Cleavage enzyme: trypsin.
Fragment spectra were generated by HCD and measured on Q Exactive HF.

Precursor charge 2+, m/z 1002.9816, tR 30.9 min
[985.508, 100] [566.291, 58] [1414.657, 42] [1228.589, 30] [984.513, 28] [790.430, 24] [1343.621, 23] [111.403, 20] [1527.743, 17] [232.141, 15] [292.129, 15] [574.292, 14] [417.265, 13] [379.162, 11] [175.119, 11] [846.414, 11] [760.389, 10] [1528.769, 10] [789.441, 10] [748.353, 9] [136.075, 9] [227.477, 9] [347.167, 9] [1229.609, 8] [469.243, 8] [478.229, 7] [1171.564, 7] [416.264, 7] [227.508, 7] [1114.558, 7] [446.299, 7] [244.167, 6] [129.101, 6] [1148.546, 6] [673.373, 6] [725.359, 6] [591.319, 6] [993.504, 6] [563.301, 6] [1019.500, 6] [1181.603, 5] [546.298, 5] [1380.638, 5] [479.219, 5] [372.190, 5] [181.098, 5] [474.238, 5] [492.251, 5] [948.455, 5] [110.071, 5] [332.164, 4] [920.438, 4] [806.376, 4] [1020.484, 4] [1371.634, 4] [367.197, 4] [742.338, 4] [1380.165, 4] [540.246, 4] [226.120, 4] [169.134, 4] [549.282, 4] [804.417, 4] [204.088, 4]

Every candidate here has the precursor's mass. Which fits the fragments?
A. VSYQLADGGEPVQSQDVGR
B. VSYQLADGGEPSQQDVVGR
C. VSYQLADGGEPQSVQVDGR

C
A count of matched b and y ions gives 12 for A, 12 for B and 15 for C.

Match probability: 99%
Peak assignments:
y9: 985.508
y14: 1414.657
y12: 1228.589
y13: 1343.621
y15: 1527.743
y2: 232.141
internal-YQ: 292.129
y5: 574.292
internal-SYQ: 379.162
y1: 175.119
y7: 760.389
imm Y: 136.075
y3: 347.167
b4: 478.229
y11: 1171.564
y10: 1114.558
y6: 673.373
b5: 591.319
b3-H2O: 332.164
internal-PQ: 226.120